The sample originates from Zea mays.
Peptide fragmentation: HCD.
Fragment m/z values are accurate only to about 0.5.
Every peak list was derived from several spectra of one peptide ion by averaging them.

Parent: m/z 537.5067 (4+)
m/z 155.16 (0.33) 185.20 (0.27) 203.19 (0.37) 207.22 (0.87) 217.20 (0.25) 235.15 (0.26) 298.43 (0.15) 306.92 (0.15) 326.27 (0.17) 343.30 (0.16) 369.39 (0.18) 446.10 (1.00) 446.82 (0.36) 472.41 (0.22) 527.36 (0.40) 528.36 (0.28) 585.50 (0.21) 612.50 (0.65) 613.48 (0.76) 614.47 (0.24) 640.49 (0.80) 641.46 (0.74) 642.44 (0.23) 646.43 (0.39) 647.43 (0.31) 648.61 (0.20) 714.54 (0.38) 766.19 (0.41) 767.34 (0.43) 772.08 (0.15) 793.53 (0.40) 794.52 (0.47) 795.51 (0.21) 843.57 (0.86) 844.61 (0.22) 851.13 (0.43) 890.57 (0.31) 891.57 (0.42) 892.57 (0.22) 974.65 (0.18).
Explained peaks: {"y6": 767.34, "y10(2+)": 613.48, "y12(2+)": 714.54, "y13(2+)": 772.08, "b2": 235.15, "y15(2+) or b8": 851.13}
ID: SFLVSADMAHALHPNYMDK (probable)
Chemical formula: C95H143N25O28S2
Explained intensity: 16%
Bond coverage: 5 of 18